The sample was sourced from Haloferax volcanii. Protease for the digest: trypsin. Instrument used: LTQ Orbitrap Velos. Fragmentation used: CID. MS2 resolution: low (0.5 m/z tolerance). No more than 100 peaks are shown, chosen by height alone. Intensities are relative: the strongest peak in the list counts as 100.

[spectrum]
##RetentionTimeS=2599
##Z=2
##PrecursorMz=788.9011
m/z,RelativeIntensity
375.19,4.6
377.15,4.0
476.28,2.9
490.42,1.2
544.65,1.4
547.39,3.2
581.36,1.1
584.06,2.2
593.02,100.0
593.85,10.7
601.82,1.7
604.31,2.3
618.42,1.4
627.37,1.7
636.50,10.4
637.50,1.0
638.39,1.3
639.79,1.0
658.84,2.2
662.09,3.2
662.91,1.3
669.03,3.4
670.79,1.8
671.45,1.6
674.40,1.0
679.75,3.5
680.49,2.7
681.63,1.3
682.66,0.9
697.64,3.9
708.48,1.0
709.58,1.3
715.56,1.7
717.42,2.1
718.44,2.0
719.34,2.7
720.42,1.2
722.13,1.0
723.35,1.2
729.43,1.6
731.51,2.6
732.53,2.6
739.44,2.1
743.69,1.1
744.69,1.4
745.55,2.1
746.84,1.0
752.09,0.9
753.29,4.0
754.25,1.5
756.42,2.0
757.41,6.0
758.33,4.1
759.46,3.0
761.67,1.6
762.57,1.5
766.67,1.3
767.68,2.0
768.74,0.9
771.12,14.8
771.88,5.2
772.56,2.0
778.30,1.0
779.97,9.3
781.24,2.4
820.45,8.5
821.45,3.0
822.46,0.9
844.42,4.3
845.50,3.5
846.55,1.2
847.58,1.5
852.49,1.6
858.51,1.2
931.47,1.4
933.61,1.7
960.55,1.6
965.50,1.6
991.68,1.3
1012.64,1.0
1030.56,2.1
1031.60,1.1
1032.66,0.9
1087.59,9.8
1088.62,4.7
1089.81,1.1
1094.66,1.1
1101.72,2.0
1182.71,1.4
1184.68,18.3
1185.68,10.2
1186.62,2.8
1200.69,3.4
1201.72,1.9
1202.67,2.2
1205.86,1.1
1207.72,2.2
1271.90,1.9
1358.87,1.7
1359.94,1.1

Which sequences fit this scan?
1. AFSSPPGLTTAAVSDR: 0.99

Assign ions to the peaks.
[(375.19, "b4-H2O"), (377.15, "y3"), (476.28, "y4"), (547.39, "y5"), (593.02, "y12++"), (636.50, "y13++"), (719.34, "y7"), (720.42, "y7 M+1"), (739.44, "b8-H2O"), (757.41, "b8"), (779.97, "precursor-H2O++"), (820.45, "y8"), (821.45, "y8 M+1"), (1030.56, "b11"), (1031.60, "b11 M+1"), (1087.59, "y11"), (1088.62, "y11 M+1"), (1101.72, "b12"), (1184.68, "y12"), (1185.68, "y12 M+1"), (1200.69, "b13"), (1201.72, "b13 M+1")]

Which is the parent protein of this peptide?
Alanine--glyoxylate aminotransferase family protein (JK351_16705, A0A8T5C449), residues 185 to 200; it is shared, with other genes numbering 2.

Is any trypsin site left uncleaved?
None.

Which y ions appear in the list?
y3, y4, y5, y7, y8, y11, y12 and y13.